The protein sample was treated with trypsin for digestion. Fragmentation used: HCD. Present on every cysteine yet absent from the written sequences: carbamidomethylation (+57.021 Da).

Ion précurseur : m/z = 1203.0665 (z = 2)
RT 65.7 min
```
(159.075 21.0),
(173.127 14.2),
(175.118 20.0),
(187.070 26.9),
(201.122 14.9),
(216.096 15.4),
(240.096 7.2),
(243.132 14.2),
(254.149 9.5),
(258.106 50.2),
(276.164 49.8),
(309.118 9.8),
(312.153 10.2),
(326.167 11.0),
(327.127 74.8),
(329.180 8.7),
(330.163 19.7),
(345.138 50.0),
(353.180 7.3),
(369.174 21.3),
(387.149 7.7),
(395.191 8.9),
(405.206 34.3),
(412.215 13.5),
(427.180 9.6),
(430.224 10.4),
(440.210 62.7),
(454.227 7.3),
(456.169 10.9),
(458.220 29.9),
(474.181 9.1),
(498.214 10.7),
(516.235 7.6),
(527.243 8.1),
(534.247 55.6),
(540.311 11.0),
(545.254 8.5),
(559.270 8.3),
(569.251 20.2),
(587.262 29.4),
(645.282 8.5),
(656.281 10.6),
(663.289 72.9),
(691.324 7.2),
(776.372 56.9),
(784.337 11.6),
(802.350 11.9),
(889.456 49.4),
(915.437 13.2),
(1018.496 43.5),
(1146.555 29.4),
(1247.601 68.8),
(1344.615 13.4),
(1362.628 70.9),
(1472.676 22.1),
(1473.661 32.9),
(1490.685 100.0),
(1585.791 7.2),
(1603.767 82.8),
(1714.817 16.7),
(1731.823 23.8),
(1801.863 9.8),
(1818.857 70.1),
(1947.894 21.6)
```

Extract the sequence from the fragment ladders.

Neutral precursor mass: 2404.118 Da, from m/z 1203.0665 at charge 2+.

y series, read from the C-terminus, beginning at water plus a proton (19.018):
y1 175.118: +156.100 = R
y2 276.164: +101.046 = T
y3 405.206: +129.042 = E
y4 534.247: +129.041 = E
y5 663.289: +129.042 = perhaps E
y6 776.372: +113.083 = L/I
y7 889.456: +113.084 = L/I
y8 1018.496: +129.040 = E
y9 1146.555: +128.059 = Q
y10 1247.601: +101.046 = T
y11 1362.628: +115.027 = D
y12 1490.685: +128.057 = Q
y13 1603.767: +113.082 = L/I
y14 1731.823: +128.056 = Q
y15 1818.857: +87.034 = S
y16 1947.894: +129.037 = E
Beyond the last y ion, up to the whole peptide (MH+): 457.23 = an open gap

The b series goes from the N-terminus, and its starting value is a proton (1.007):
b(n) 187.070: +186.063 = possibly W, or A + D, or E + G (order not shown)
b(n) 258.106: +71.036 = A
b(n) 345.138: +87.032 = S
b(n) 458.220: +113.082 = L/I
b(n) 587.262: +129.042 = E
b(n) 802.350: +215.088 = possibly N + T, or Q + S (order not shown)
b(n) 915.437: +113.087 = L/I

These singly charged ions give only part of the sequence: [186.063]ASLESQLQDTQELL[129.042]EETR. L is written for L/I.

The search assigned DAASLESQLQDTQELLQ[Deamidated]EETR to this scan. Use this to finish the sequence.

186.063 Da is DA, whose residues add up to 186.064.
129.042 Da is Q[Deamidated], whose residues add up to 129.043.
Whole peptide: calculated 2404.124 Da, measured 2404.118.

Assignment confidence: confident, 99%
Assignments:
y12: 1490.685
y13: 1603.767
b4-H2O: 327.127
y5: 663.289
y11: 1362.628
y15: 1818.857
y10: 1247.601
b5-H2O: 440.210
y6: 776.372
y4: 534.247
b3: 258.106
b4: 345.138
y2: 276.164
y7: 889.456
y8: 1018.496
y3: 405.206
y12-NH3: 1473.661
b5: 458.220
b6: 587.262
y9: 1146.555
b2: 187.070
y14: 1731.823
y12-H2O: 1472.676
y16: 1947.894
a2: 159.075
b6-H2O: 569.251
y1: 175.118
int(SLE): 330.163
int(SQ): 216.096
int(SL): 201.122
int(LE): 243.132
int(SL-CO): 173.127
y11-H2O: 1344.615
b9: 915.437
b8: 802.350
b8-H2O: 784.337
b7-H2O: 656.281
a5: 430.224
int(SLE-H2O): 312.153
int(DTQE): 474.181
int(SQL): 329.180
y5-H2O: 645.282
a6: 559.270
y4-H2O: 516.235
b3-H2O: 240.096